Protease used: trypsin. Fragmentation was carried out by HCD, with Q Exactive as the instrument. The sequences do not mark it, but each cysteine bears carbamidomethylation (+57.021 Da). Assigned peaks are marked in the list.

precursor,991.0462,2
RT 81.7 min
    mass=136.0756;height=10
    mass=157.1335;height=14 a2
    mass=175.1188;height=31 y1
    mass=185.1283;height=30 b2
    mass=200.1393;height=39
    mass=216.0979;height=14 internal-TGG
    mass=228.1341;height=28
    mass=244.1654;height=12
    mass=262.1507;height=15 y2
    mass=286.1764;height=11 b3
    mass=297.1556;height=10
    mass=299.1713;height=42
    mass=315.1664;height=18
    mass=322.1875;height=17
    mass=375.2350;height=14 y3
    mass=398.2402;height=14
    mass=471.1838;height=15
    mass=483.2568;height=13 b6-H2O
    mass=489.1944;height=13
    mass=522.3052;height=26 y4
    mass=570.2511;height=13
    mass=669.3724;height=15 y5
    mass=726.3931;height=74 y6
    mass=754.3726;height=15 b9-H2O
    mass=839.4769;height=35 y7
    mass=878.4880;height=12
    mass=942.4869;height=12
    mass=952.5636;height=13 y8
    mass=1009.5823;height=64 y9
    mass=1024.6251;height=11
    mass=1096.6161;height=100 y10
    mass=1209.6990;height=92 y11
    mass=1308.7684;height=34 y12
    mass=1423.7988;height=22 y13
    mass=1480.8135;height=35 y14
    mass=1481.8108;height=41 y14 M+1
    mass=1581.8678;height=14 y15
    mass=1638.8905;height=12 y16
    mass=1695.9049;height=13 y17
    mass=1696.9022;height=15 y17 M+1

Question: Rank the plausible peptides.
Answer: LATGGTGDVLSGLIGFFLSR
Chance of being right: 0.99